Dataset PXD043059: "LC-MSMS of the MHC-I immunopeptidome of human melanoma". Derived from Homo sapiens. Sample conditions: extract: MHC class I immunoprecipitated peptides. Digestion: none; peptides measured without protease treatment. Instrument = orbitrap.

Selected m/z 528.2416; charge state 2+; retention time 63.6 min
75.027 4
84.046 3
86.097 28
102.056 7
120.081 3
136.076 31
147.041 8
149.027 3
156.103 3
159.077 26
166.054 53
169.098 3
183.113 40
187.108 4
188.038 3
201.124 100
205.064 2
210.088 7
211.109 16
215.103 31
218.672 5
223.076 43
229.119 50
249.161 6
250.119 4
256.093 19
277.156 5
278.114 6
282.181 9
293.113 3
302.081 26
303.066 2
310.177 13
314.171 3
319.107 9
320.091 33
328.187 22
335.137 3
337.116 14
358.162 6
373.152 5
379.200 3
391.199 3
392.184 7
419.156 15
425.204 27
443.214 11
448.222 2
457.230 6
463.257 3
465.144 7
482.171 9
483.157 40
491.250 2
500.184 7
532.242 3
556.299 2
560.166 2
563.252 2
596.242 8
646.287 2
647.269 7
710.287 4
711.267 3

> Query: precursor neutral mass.
1054.469 Da, from (m/z − 1.00728) × 2.

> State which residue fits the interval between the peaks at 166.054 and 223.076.
For a gap of 57.022, the match is glycine (G), with residue mass 57.021.

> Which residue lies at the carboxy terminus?
Residue: methionine (M).

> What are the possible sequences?
- EVVDLYNGM[+15.9949]	0.99

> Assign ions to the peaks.
ion	m/z
a2	201.124
y1	166.054
b2	229.119
y2	223.076
y4-NH3	483.157
y3-NH3	320.091
Imm-Y	136.076
int. VD	215.103
Imm-L/I	86.097
b4-H2O	425.204
y2-CH4SO	159.077
b3	328.187
b2-H2O	211.109
y3	337.116
b3-H2O	310.177
b4	443.214
y3-H2O	319.107
y4-H2O	482.171
y5-NH3	596.242
int. DLY	392.184
y4	500.184
a1	102.056
int. YN	278.114
int. LY-CO	249.161
int. LY	277.156
int. YN-CO	250.119
int. VD-CO	187.108
y6-H2O	710.287
y6-NH3	711.267
int. YNG	335.137
int. VVD	314.171
Imm-E-H2O	84.046
int. LYN	391.199
int. VDLY	491.250
y2-H2O	205.064
int. LYNG	448.222
b5	556.299

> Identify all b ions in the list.
b2, b3, b4 and b5.

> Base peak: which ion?
The signal at m/z 201.124 corresponds to a2, namely the first 2 residues (EV), charge 1+, minus CO.

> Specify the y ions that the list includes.
y1, y2, y3 and y4.

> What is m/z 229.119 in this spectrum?
For m/z 229.119, the assignment is b2: the first 2 residues (EV), charge 1+.